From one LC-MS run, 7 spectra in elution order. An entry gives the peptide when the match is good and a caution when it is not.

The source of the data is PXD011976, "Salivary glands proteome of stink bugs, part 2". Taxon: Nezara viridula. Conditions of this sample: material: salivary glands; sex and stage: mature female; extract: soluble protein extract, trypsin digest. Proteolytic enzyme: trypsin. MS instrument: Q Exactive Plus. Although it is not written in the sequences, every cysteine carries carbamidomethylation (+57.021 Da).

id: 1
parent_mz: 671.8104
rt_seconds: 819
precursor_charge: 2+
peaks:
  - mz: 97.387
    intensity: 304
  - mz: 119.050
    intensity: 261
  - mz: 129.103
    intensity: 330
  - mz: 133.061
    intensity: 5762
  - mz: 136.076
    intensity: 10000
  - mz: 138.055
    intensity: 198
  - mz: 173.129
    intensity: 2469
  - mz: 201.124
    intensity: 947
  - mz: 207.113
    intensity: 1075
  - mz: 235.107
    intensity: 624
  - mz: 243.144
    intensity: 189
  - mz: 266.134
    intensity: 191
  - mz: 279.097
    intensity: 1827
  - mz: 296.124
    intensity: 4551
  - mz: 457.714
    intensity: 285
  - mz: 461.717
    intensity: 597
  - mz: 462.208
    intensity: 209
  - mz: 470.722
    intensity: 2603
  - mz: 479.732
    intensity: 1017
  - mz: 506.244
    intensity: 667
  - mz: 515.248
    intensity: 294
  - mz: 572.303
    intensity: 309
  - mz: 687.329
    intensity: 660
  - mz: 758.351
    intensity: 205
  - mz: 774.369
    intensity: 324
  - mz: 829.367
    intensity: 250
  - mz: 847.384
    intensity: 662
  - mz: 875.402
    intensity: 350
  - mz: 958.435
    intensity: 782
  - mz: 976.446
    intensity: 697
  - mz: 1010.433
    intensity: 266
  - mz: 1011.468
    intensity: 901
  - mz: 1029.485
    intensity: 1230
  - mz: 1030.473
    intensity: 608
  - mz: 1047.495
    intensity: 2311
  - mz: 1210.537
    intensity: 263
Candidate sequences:
  SLNKEDSTTAYN [0.99]
Precursor error: +1.0 ppm | Specificity: one end was not made by the enzyme
Matched peaks:
m/z 133.061: y1
m/z 136.076: imm(Y)
m/z 173.129: a2
m/z 201.124: b2
m/z 207.113: int. AY-CO
m/z 235.107: int. AY
m/z 243.144: int. NK
m/z 279.097: y2-NH3
m/z 296.124: y2
m/z 479.732: b9-H2O^2
m/z 515.248: b10-H2O^2
m/z 572.303: b5
m/z 687.329: b6
m/z 774.369: b7
m/z 875.402: b8
m/z 958.435: b9-H2O
m/z 976.446: b9
m/z 1010.433: y9-H2O
m/z 1029.485: b10-H2O
m/z 1030.473: b10-NH3
m/z 1047.495: b10

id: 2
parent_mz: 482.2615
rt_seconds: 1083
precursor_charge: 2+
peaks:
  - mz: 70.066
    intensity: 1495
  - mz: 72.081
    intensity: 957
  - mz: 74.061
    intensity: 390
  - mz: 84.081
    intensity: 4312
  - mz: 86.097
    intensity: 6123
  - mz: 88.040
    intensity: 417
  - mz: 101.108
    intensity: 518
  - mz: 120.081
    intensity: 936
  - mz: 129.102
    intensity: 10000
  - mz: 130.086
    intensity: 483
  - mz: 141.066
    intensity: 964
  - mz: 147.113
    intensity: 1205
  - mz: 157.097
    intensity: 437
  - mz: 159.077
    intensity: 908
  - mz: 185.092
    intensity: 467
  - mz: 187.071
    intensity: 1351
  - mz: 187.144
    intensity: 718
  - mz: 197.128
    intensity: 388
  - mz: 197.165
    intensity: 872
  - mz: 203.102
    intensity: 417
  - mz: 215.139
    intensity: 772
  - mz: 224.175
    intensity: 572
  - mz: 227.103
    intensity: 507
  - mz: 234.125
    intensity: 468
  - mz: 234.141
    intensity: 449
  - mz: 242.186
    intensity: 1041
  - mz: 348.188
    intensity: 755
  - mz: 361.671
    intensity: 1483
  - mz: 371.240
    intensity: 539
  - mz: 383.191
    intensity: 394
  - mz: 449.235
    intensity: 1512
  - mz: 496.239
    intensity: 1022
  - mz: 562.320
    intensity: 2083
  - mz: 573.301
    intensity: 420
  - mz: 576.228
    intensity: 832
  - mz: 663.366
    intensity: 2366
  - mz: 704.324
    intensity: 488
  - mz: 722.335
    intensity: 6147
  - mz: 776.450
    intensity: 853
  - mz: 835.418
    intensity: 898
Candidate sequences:
  ADLTLTNSK with an M+1 precursor [0.99]
Matched peaks:
m/z 74.061: imm(T)
m/z 84.081: imm(K-NH3)
m/z 86.097: imm(L/I)
m/z 88.040: imm(D)
m/z 101.108: imm(K)
m/z 129.102: y1-H2O
m/z 130.086: y1-NH3
m/z 147.113: y1
m/z 159.077: a2
m/z 187.071: b2
m/z 234.141: y2
m/z 348.188: y3
m/z 383.191: b4-H2O
m/z 449.235: y4
m/z 562.320: y5
m/z 663.366: y6
m/z 776.450: y7

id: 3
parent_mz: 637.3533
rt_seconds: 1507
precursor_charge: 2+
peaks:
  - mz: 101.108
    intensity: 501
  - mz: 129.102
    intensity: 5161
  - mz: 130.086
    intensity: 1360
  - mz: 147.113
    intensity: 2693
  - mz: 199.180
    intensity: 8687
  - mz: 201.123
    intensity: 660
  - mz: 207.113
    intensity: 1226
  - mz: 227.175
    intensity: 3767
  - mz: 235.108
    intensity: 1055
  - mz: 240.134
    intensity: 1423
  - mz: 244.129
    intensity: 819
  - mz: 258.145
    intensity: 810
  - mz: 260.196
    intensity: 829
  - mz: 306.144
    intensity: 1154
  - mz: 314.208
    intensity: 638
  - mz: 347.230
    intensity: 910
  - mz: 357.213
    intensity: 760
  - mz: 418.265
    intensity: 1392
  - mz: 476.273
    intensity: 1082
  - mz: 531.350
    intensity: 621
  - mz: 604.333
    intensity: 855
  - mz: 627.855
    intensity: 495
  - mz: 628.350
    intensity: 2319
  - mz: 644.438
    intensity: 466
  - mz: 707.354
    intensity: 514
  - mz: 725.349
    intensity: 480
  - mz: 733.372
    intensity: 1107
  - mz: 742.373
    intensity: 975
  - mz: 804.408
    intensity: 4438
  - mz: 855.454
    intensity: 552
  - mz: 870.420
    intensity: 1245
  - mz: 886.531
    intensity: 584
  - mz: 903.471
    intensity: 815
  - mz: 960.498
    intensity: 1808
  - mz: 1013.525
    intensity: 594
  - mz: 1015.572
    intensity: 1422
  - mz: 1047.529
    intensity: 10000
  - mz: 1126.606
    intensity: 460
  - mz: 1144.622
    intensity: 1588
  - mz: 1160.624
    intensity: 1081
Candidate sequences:
  ILSGVAEQSLEK [0.99]
Precursor error: -0.4 ppm | Specificity: one end was not made by the enzyme
Matched peaks:
m/z 101.108: imm(K)
m/z 129.102: y1-H2O
m/z 130.086: y1-NH3
m/z 147.113: y1
m/z 199.180: a2
m/z 201.123: int. LS
m/z 227.175: b2
m/z 244.129: int. SGV
m/z 258.145: y2-H2O
m/z 314.208: b3
m/z 357.213: int. LSGV
m/z 476.273: y4
m/z 604.333: y5
m/z 628.350: precursor-H2O^2
m/z 733.372: y6
m/z 804.408: y7
m/z 903.471: y8
m/z 960.498: y9
m/z 1047.529: y10
m/z 1160.624: y11

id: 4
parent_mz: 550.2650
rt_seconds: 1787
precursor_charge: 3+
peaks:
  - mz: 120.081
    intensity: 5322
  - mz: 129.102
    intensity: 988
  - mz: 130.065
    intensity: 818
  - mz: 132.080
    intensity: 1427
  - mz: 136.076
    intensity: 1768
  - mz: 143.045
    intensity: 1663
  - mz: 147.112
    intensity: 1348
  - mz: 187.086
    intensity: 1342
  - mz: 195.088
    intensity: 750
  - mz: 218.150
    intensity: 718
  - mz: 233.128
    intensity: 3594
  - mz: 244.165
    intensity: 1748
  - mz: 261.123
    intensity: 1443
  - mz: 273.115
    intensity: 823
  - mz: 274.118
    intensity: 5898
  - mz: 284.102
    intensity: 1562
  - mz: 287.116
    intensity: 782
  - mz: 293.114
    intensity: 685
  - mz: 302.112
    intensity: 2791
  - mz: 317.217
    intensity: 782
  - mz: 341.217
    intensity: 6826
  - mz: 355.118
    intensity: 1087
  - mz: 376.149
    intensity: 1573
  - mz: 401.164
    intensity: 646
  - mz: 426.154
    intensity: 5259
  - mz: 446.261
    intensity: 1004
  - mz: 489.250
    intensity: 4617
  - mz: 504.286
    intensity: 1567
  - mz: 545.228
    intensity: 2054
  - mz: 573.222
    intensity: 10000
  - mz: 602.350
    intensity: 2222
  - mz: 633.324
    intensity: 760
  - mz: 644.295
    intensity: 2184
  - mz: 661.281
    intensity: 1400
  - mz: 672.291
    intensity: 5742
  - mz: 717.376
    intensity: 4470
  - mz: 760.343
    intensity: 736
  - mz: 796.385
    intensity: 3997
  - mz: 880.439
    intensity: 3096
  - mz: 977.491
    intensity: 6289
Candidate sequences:
  HGCAFVPYN[+0.9840]GVEVAK [0.99]
Precursor error: +1.0 ppm
Matched peaks:
m/z 120.081: imm(F)
m/z 129.102: y1-H2O
m/z 136.076: imm(Y)
m/z 147.112: y1
m/z 195.088: b2
m/z 218.150: y2
m/z 233.128: int. PY-CO
m/z 261.123: int. PY
m/z 287.116: b5^2
m/z 317.217: y3
m/z 355.118: b3
m/z 376.149: int. PYN[+0.9840]
m/z 401.164: int. N[+0.9840]GVE
m/z 426.154: b4
m/z 446.261: y4
m/z 489.250: y9^2
m/z 545.228: a5
m/z 573.222: b5
m/z 602.350: y6
m/z 644.295: a6
m/z 661.281: int. PYN[+0.9840]GVE
m/z 672.291: b6
m/z 717.376: y7
m/z 880.439: y8
m/z 977.491: y9

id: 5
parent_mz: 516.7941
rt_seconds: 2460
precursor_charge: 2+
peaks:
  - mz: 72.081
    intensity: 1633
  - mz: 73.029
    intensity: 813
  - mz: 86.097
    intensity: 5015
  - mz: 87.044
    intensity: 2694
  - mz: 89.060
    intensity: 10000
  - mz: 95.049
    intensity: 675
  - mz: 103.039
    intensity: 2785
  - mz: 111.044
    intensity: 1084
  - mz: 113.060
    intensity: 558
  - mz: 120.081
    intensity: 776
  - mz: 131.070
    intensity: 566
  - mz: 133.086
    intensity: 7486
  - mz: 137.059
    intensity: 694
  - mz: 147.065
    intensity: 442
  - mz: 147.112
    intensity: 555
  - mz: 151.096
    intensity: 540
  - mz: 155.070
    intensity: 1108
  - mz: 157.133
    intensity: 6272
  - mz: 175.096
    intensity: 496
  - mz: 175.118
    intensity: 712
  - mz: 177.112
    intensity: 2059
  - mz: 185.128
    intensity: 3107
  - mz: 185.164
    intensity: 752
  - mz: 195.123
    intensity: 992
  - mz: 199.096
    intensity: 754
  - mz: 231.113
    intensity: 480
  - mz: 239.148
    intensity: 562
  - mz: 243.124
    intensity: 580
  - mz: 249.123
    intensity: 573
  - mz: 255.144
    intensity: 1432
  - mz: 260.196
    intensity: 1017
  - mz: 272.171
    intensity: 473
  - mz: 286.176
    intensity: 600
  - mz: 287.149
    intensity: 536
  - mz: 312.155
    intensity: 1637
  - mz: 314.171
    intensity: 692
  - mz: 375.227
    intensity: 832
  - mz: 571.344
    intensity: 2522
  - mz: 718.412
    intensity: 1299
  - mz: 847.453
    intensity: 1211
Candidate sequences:
  ALEFPVDLK with an M+1 precursor [0.99]
Matched peaks:
m/z 72.081: imm(V)
m/z 86.097: imm(L/I)
m/z 120.081: imm(F)
m/z 147.112: y1
m/z 157.133: a2
m/z 185.128: b2
m/z 260.196: y2
m/z 286.176: y5^2
m/z 312.155: int. PVD
m/z 314.171: b3
m/z 375.227: y3
m/z 571.344: y5
m/z 718.412: y6
m/z 847.453: y7

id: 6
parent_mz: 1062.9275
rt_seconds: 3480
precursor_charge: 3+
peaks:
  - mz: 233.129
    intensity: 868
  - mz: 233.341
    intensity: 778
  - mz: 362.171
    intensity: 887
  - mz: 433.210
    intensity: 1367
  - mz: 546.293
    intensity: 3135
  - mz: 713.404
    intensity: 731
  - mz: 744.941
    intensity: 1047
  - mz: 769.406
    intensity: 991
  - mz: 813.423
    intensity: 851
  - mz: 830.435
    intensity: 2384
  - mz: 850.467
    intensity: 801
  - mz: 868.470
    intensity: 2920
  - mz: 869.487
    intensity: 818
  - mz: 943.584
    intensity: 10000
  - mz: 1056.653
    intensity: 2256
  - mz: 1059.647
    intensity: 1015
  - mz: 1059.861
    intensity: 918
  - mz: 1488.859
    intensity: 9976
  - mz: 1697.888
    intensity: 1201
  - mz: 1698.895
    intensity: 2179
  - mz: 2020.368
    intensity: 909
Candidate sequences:
  FVENLNIKPNVICGVPYTALPISTLVSVK with an M+1 precursor [0.60]
Matched peaks:
m/z 362.171: int. PYT
m/z 744.941: y14^2
m/z 813.423: b7-NH3
m/z 830.435: b7
m/z 943.584: y9
m/z 1056.653: y10
m/z 1488.859: y14
m/z 1697.888: b15
m/z 1698.895: b15+i

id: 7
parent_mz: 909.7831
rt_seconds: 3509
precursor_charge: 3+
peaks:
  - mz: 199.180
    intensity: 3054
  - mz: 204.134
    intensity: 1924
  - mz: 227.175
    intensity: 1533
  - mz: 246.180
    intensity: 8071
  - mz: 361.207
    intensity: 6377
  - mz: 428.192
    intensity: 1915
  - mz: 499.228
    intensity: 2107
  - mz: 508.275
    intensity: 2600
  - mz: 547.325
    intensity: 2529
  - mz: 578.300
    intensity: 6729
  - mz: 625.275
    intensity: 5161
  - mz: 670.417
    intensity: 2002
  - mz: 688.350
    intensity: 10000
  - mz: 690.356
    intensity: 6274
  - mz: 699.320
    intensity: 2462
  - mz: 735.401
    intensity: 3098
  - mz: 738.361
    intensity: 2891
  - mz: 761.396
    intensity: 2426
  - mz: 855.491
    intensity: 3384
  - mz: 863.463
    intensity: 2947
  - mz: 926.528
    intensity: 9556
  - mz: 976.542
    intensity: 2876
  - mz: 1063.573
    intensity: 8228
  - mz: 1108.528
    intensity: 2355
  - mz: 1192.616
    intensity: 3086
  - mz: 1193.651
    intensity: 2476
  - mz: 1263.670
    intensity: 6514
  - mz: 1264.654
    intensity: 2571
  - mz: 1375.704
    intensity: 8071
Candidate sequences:
  LINAYDTSSPLCQAESLQNLFDVK with an M+1 precursor [0.90]
Matched peaks:
m/z 199.180: a2
m/z 227.175: b2
m/z 246.180: y2
m/z 361.207: y3
m/z 499.228: int. PLCQ
m/z 508.275: y4
m/z 735.401: y6
m/z 863.463: y7
m/z 976.542: y8
m/z 1063.573: y9
m/z 1192.616: y10